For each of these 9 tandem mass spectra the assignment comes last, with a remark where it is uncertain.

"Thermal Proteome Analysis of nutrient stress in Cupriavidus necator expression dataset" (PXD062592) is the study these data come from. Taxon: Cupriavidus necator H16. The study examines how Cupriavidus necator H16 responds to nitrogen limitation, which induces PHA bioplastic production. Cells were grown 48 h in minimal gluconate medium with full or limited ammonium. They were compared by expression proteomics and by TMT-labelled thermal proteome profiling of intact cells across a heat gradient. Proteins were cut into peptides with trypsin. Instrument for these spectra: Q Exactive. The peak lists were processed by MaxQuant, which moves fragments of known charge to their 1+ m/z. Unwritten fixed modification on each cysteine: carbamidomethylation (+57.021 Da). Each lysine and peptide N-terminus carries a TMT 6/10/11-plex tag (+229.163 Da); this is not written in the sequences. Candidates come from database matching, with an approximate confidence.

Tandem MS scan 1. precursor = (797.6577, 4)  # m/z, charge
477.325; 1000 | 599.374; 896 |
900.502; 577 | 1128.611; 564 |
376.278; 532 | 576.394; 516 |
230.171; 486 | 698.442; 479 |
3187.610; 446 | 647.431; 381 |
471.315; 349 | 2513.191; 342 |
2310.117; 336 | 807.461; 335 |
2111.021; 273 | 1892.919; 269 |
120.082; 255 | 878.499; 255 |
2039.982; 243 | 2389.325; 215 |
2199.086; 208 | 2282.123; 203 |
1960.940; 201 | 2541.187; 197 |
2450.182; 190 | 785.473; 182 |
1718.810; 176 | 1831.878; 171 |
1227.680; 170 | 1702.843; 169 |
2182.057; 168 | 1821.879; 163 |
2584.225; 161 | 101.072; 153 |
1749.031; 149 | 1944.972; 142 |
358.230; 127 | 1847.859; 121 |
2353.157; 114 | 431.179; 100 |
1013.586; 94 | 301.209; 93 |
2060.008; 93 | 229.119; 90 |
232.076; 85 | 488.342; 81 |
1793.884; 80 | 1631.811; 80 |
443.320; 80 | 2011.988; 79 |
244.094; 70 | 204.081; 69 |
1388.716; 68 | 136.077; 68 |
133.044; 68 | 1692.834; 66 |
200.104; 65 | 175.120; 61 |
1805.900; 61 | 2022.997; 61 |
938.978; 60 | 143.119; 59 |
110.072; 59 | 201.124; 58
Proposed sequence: AGLQVSDLDVIEANEAFAAQACAVTK + a potassium ion in place of a proton (+37.956 Da) (site open)
Match confidence: 90%
Observed mass: 3186.602 Da
Annotation:
477.325	y2
599.374	b4
900.502	b7
1128.611	b9
376.278	y1
576.394	y3
230.171	intact tag
698.442	b5
3187.610	prec
647.431	y4
471.315	b3
2513.191	a22
2310.117	b20
807.461	y5
2111.021	b18
1892.919	b16
120.082	F immonium
878.499	y6
2039.982	b17
2282.123	a20
1960.940	y16
2541.187	b22
785.473	b6
1227.680	b10
2182.057	b19
1821.879	b15
101.072	Q immonium
358.230	b2
1847.859	y15
431.179	int. SDLD
1013.586	b8
301.209	b1
2060.008	y17
229.119	int. DL
232.076	int. AC
1793.884	a15
443.320	a3
2011.988	a17
244.094	int. NE
204.081	int. AC-CO
133.044	C(cam) immonium
1692.834	b14
200.104	int. AQ
201.124	int. VT

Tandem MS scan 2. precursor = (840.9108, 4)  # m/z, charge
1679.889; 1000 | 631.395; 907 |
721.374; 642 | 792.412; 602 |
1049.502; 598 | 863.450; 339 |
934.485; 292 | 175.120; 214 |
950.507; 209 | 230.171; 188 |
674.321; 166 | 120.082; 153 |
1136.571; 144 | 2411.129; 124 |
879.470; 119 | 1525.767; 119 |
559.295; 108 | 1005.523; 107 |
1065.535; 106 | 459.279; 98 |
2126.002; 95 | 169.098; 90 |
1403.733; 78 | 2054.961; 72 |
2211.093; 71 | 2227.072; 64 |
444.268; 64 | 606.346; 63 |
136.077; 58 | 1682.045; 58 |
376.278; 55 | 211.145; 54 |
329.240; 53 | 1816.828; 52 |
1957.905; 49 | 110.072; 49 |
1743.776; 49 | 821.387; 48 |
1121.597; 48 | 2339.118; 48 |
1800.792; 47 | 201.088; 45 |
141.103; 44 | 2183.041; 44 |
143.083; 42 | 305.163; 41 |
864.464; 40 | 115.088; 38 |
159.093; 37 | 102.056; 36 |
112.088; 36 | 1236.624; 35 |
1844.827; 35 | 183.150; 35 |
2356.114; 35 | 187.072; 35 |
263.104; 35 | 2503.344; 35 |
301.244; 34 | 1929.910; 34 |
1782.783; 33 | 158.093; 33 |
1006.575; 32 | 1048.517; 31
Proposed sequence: GTAFDAAAAEGGSAAVETLPAVADAGVSQFVSR, carrying a calcium ion in place of two protons (+37.947 Da) at an undetermined site
Match confidence: 90%
Observed mass: 3359.614 Da
Annotation:
721.374	b5
792.412	b6
863.450	b7
934.485	b8
175.120	y1
950.507	y9
230.171	intact tag
120.082	F immonium
1136.571	y11
2411.129	b24
879.470	y8
1005.523	b9
1065.535	y10
459.279	b3
2126.002	b21
169.098	int. PA
1403.733	y14
2054.961	b20
2227.072	y23
606.346	b4
211.145	int. LP
1816.828	a18
1957.905	b19
1743.776	b17
201.088	int. AE
141.103	int. PA-CO
143.083	int. AA
115.088	int. AA-CO
102.056	E immonium
112.088	R-NH3 immonium
1844.827	b18
183.150	int. LP-CO
2356.114	y24
187.072	int. DA
263.104	int. FD
1929.910	a19
158.093	y1-NH3
1048.517	y10-NH3

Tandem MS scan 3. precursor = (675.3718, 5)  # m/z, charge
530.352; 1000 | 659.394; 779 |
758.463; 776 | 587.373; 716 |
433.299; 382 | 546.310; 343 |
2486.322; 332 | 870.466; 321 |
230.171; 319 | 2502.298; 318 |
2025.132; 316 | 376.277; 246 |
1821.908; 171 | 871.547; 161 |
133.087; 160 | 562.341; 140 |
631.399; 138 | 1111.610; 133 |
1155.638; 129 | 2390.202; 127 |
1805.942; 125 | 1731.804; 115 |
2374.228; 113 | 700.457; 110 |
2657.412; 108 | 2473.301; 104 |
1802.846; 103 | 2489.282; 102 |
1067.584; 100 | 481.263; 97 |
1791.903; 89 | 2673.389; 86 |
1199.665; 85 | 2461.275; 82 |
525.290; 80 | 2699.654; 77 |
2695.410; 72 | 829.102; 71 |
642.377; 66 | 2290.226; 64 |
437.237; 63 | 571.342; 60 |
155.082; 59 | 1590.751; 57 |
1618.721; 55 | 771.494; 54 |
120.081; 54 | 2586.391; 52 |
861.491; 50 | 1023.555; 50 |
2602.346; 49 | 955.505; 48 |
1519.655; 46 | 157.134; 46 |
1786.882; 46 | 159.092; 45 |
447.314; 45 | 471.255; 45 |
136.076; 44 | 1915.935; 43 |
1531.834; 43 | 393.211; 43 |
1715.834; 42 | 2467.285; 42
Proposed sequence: TASGIVIPDNAAEKPDQGEVLAIGPGK and a calcium ion in place of two protons (+37.947 Da), position not fixed by the fragments
Match confidence: 90%
Observed mass: 3371.823 Da
Annotation:
530.352	y3
659.394	b5
758.463	b6
587.373	y4
433.299	y2
546.310	b4
230.171	intact tag
2502.298	y20
376.277	y1
871.547	b7
631.399	a5
2390.202	b19
700.457	y5
2489.282	b20
2673.389	b22
2461.275	a20
2290.226	y18
155.082	int. GP
771.494	y6
2602.346	b21

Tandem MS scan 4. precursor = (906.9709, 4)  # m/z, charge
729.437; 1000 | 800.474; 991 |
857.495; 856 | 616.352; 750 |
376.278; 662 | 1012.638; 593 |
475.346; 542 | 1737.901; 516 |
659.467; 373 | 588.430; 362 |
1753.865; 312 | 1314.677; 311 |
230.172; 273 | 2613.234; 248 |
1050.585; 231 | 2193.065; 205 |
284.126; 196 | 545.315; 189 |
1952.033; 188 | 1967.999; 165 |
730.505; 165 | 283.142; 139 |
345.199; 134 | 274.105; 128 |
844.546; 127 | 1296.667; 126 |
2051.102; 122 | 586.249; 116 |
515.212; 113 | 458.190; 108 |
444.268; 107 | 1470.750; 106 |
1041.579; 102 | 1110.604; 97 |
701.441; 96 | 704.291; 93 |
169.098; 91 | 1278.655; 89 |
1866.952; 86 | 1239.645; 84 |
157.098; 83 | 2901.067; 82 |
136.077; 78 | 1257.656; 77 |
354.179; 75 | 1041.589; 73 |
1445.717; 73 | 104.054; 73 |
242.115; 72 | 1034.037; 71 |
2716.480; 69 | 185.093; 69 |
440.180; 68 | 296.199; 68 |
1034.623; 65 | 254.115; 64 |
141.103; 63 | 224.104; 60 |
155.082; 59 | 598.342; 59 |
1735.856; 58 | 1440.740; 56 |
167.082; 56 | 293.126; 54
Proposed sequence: DVTAIAGPSSEGMLVTLPADFSADPANAALVK + a potassium ion in place of a proton (+37.956 Da) (site open)
Match confidence: 90%
Observed mass: 3623.854 Da
Annotation:
729.437	b5
800.474	b6
857.495	b7
616.352	b4
376.278	y1
1012.638	y8
475.346	y2
659.467	y4
588.430	y3
1753.865	y15
1314.677	b12
230.172	intact tag
2613.234	b24
2193.065	b20
284.126	int. ADP
545.315	b3
1967.999	y17
730.505	y5
283.142	int. PAN
345.199	b1
274.105	int. SEG
844.546	y6
1296.667	b12-H2O
458.190	int. PSSEG
444.268	b2
1041.579	b9
1110.604	b10-H2O
701.441	a5
169.098	int. PA
1866.952	y16
1239.645	b11-H2O
157.098	int. PS-CO
1257.656	b11
354.179	int. PANA
1445.717	b13
104.054	M immonium
242.115	int. GPS
1034.037	y18++
185.093	int. PS
141.103	int. PA-CO
224.104	int. GPS-H2O
155.082	int. GP
598.342	b4-H2O
1735.856	y15-H2O
167.082	int. PS-H2O

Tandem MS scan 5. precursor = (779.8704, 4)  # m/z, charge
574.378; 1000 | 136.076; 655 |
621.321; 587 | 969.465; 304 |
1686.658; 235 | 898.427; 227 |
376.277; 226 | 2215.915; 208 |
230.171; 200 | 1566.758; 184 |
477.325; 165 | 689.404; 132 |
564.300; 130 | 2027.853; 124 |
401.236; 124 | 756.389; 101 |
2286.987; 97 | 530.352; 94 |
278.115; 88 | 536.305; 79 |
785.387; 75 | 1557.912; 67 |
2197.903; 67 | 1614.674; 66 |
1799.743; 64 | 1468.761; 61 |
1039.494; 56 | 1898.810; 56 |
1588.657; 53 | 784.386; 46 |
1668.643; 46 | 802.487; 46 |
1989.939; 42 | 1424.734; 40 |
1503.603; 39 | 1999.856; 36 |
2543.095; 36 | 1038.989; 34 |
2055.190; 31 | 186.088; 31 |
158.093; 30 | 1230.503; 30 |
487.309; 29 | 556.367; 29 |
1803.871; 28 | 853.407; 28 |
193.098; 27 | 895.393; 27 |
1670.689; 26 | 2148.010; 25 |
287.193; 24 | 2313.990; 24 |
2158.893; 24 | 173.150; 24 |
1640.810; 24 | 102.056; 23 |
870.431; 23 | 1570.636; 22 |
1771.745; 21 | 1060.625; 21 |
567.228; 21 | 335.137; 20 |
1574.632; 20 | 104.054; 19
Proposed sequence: GNYGYNAASGEYGDLVEMGVLDPTK with a calcium ion in place of two protons (+37.947 Da); the site is not settled
Match confidence: 90%
Observed mass: 3115.452 Da
Annotation:
574.378	y3
136.076	Y immonium
621.321	b4
969.465	b7
1686.658	b14
898.427	b6
376.277	y1
2215.915	b19
230.171	intact tag
1566.758	y12-NH3
477.325	y2
689.404	y4
564.300	b3
2027.853	b17
401.236	b2
756.389	a5
278.115	int. NY
536.305	a3
2197.903	b19-H2O
1799.743	b15
1039.494	prec+++
1898.810	b16
784.386	b5
1668.643	b14-H2O
802.487	y5
1989.939	y16
1999.856	a17
2543.095	b22
1038.989	y17++
186.088	int. NA
158.093	int. NA-CO
556.367	y3-H2O
1803.871	y14
2148.010	y18
287.193	b1
2158.893	b18
1640.810	y13
102.056	E immonium
870.431	a6
1771.745	a15
335.137	int. NYG
104.054	M immonium

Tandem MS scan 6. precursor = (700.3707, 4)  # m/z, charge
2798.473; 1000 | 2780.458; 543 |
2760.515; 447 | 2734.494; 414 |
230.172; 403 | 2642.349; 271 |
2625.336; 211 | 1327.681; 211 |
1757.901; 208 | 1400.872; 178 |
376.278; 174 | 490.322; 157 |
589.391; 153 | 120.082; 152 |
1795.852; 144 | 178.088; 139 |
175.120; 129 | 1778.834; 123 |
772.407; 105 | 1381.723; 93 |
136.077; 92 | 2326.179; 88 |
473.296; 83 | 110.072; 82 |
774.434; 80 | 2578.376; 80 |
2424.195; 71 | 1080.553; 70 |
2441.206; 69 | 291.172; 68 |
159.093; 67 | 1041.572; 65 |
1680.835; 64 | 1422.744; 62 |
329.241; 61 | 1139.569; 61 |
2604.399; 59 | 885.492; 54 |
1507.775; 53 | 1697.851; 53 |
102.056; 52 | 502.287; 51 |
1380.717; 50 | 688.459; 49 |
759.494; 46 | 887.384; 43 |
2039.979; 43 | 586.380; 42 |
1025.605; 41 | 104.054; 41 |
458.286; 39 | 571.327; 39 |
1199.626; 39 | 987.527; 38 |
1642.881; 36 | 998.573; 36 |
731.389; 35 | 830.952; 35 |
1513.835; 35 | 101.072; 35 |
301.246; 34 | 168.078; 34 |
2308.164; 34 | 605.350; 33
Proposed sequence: VEGQELLVMREEDIMAVVNK and a potassium ion in place of a proton (+37.956 Da), position not fixed by the fragments
Match confidence: 90%
Observed mass: 2797.454 Da
Annotation:
2798.473	prec
230.172	intact tag
376.278	y1
490.322	y2
589.391	y3
1795.852	b13
1778.834	b13-NH3
772.407	b5
473.296	y2-NH3
1680.835	b12
329.241	b1
885.492	b6
102.056	E immonium
688.459	y4
759.494	y5
2039.979	b15
104.054	M immonium
458.286	b2
998.573	b7
1513.835	b11
101.072	Q immonium
301.246	a1

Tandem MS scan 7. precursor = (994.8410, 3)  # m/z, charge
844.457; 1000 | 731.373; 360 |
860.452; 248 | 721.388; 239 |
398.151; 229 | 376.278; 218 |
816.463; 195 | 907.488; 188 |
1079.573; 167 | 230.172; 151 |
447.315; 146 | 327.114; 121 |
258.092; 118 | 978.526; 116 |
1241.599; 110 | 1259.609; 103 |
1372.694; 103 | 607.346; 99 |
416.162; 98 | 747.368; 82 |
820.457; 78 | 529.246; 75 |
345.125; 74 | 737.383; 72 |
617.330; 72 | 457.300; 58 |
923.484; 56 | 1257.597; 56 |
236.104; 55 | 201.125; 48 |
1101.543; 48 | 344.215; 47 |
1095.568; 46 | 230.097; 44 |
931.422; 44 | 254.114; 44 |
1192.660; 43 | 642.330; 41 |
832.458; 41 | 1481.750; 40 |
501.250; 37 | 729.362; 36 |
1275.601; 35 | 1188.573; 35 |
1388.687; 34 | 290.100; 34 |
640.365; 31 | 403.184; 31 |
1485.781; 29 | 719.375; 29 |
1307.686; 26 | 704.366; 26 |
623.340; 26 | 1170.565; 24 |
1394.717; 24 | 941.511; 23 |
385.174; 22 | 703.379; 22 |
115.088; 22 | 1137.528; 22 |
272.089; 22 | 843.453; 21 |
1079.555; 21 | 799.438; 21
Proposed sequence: unidentified
Observed mass: 2981.501 Da

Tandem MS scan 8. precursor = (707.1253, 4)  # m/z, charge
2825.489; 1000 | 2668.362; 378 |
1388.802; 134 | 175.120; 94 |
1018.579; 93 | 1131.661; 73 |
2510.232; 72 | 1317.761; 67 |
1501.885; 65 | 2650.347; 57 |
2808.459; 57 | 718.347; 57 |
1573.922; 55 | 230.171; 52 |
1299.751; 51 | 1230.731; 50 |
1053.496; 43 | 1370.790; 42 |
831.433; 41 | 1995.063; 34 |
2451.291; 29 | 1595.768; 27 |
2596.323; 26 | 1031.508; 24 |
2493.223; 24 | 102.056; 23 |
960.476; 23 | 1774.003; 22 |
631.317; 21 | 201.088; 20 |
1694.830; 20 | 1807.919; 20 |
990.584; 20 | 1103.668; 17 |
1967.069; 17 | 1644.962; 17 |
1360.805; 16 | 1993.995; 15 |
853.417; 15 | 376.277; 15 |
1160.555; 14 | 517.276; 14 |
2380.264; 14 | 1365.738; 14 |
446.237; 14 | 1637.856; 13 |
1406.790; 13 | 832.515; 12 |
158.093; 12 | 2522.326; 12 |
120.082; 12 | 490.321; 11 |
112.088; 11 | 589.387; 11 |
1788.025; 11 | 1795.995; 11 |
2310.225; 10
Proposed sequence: MNKGELVSAIAAEAELSNAAAER with a sodium ion in place of a proton (+21.982 Da) (unlocalised)
Match confidence: 90%
Observed mass: 2824.472 Da
Annotation:
2825.489	prec
1388.802	b9
175.120	y1
1018.579	b5
1131.661	b6
1317.761	b8
1501.885	b10
718.347	y7
230.171	intact tag
1299.751	b8-H2O
1230.731	b7
1370.790	b9-H2O
831.433	y8
1995.063	b15
2451.291	b20
1595.768	y16
1031.508	y10
102.056	E immonium
960.476	y9
631.317	y6
1694.830	y17
1807.919	y18
990.584	a5
1103.668	a6
1967.069	a15
1360.805	a9
1993.995	y20
517.276	y5
2380.264	b19
446.237	y4
832.515	b3
158.093	y1-NH3
2522.326	b21
112.088	R-NH3 immonium

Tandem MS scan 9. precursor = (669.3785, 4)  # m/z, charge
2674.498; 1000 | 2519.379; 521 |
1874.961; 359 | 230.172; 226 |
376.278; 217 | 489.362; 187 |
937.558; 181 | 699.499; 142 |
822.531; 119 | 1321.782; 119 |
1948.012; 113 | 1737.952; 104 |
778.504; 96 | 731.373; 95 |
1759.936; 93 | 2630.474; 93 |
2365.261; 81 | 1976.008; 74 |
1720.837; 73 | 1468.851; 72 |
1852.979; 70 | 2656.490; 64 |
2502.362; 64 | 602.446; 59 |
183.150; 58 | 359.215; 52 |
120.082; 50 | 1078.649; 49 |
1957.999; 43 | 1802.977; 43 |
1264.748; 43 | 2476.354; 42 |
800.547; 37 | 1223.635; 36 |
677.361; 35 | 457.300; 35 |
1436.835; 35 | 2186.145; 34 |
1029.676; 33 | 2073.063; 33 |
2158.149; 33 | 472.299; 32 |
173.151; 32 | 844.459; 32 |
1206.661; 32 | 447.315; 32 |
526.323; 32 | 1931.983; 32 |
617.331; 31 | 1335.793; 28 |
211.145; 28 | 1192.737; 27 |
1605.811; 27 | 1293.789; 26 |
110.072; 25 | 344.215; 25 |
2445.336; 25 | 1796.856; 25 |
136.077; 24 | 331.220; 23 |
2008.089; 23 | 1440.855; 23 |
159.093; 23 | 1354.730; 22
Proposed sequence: ELLSKYEFPGDDTPIIK, carrying a sodium ion in place of a proton (+21.982 Da) at an undetermined site
Match confidence: 90%
Observed mass: 2673.485 Da
Annotation:
2674.498	prec
1874.961	b12
230.172	intact tag
376.278	y1
489.362	y2
937.558	y6
699.499	y4
1321.782	b7
1948.012	a13
1737.952	b11
1976.008	b13
1468.851	b8
602.446	y3
359.215	b1
120.082	F immonium
1957.999	b13-H2O
800.547	y5
677.361	y10++
2186.145	b15
1029.676	b5
2073.063	b14
2158.149	a15
472.299	b2
1206.661	y9
1192.737	b6
1293.789	a7
136.077	Y immonium
331.220	a1
1440.855	a8